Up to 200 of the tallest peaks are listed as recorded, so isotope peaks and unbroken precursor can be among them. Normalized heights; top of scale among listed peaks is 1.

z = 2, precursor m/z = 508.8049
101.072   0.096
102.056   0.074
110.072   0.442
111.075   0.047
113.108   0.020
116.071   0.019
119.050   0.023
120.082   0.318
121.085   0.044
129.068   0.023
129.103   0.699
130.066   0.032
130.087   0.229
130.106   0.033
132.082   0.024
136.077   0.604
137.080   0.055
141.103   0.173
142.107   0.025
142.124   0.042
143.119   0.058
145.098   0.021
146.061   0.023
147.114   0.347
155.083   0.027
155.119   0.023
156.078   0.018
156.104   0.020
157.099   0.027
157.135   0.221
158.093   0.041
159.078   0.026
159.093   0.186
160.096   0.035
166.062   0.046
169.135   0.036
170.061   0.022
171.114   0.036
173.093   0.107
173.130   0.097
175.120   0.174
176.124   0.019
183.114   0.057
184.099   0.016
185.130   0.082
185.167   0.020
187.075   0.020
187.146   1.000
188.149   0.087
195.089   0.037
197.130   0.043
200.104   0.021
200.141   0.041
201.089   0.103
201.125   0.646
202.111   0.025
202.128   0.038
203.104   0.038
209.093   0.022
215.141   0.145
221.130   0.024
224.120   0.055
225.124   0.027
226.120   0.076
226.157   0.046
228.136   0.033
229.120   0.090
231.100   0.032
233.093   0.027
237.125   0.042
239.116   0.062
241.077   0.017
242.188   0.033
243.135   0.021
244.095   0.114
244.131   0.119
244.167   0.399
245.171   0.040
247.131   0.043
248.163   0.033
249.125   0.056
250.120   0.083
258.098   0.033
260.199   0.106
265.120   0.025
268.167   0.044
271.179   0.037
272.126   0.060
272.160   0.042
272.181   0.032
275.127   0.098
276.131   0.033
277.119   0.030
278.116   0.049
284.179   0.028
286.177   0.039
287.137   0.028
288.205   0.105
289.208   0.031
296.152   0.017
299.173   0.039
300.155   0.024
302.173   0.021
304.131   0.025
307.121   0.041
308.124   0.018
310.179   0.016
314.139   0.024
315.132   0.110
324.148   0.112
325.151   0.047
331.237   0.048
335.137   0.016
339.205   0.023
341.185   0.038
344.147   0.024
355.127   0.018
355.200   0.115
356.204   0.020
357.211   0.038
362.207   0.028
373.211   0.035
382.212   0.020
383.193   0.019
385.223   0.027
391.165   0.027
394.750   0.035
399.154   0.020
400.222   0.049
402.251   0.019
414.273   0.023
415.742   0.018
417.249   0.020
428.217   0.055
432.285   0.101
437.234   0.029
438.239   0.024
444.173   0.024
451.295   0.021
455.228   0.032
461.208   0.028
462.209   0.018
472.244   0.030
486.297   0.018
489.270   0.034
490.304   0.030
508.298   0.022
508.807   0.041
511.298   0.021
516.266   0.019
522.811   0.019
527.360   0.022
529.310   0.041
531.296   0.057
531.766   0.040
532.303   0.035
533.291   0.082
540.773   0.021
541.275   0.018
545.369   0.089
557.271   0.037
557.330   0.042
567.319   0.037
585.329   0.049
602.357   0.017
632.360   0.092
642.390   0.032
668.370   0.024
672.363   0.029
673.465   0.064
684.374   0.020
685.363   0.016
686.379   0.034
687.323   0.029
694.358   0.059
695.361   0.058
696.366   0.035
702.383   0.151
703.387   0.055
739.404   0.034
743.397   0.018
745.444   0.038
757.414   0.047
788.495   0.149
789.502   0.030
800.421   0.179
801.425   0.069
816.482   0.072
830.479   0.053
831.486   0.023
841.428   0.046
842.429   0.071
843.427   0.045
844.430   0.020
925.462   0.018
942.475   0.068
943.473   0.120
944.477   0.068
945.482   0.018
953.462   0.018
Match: DLDKITALK
ID confidence: very strong, 99%
Runners-up: none in contention
Mods: none; Calculated mass: 1015.5914 Da; Precursor mass error: +3.8 ppm; Explained intensity: 23%; Backbone bonds with an ion: 8 of 8; Residues the ladder does not order: none
Peak assignments:
y1	147.114
y2	260.199
y3	331.237
y4	432.285
y5	545.369
y6	673.465
y7	788.495
y7 2+	394.750
y8 2+	451.295
b2	229.120
b3	344.147
b4	472.244
b5	585.329
b6	686.379
b7	757.414
y1-H2O	129.103
y1-NH3	130.087
y2-H2O	242.188
y4-H2O	414.273
y5-H2O	527.360
b5-H2O	567.319
b6-H2O	668.370
b7-H2O	739.404
a2	201.125
a5	557.330
prec 2+	508.807
y1-H2O 13C	130.106
a2 13C	202.128
y7 13C	789.502

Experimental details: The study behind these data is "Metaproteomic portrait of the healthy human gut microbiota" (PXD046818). Experimental condition: organism: human gut metagenome; material: feces; clinical group: healthy. The protein sample was treated with trypsin for digestion. Instrument: orbitrap; fragmentation: HCD.